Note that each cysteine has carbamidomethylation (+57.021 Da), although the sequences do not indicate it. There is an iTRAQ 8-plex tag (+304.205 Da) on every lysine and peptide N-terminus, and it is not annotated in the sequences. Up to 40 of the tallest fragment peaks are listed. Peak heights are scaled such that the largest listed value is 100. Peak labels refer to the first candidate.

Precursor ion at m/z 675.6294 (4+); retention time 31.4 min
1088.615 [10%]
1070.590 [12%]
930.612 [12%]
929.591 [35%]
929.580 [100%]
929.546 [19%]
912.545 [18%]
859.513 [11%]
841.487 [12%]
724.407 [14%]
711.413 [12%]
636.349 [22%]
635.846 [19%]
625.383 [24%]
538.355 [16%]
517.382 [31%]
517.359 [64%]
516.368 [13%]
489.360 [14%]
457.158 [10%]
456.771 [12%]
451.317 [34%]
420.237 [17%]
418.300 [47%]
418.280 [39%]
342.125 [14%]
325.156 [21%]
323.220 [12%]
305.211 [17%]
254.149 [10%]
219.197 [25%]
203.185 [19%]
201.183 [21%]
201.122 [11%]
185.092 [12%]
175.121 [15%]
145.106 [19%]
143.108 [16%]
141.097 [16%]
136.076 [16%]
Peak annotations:
mz,ion
175.121,y_1 +R
929.580,y_5
635.846,y_8²⁺ +PED
418.300,b_1 +L
517.359,b_2 +V
859.513,b_6
1088.615,b_9 +AAS
456.771,y_5-NH3²⁺
841.487,b_6-H2O
912.545,b_7-H2O
1070.590,b_9-H2O
489.360,a_2
342.125,int(DPE)
305.211,whole tag
636.349,y_8²⁺ M+1
Rank 1: LVPSGTAASLLDPEDPPQKR
Match probability: 90%
PTMs: only the fixed ones | Backbone bonds with an ion: 7 of 19 | Organism: Arachis hypogaea | Precursor neutral mass: 2698.488 Da | Residues whose order the peaks leave open: P3-T6, A7-S9, L10-D12, P13-D15, P16-K19

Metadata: Sample source (organism): Arachis hypogaea. Recorded for this sample: run type: fraction series; material: shell; extract: high-pH reversed-phase peptide fraction; itraq channels: mixed treatment conditions. Digested with trypsin. The instrument was TripleTOF 5600.